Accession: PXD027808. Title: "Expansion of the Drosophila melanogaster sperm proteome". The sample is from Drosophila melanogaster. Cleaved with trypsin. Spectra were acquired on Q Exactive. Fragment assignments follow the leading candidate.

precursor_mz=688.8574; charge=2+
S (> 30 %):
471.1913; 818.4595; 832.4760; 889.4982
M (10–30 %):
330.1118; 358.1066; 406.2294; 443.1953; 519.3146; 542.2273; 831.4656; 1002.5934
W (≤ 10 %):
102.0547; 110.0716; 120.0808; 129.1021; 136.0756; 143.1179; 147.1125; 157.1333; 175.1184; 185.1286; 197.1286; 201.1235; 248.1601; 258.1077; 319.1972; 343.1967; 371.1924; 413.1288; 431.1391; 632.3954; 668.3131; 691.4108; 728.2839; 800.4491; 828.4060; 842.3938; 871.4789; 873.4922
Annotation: 147.1125 = y_1 +K, 248.1601 = y_2 +T, 319.1972 = y_3 +A, 406.2294 = y_4 +S, 519.3146 = y_5 +I, 632.3954 = y_6 +I, 818.4595 = y_8 +EG, 889.4982 = y_9 +A, 129.1021 = y_1-H2O, 800.4491 = y_8-H2O, 871.4789 = y_9-H2O, 157.1333 = int IA-CO, 185.1286 = int IA, 201.1235 = int IS, 258.1077 = int AEG, 371.1924 = int IAEG, 102.0547 = imm E
Assignment: C[Carbamidomethyl]DVIAEGIISATK
Confidence in the match: very strong, 99%
Formula: C58H101N15O21S
Precursor mass error: -1.1 ppm
Intensity explained: 52%
Bonds covered: 8 of 12
Source protein: Succinate--CoA ligase [ADP-forming] subunit beta, mitochondrial (ScsbetaA, Q95U38)
Location: 370-382
Protein's organism: Drosophila melanogaster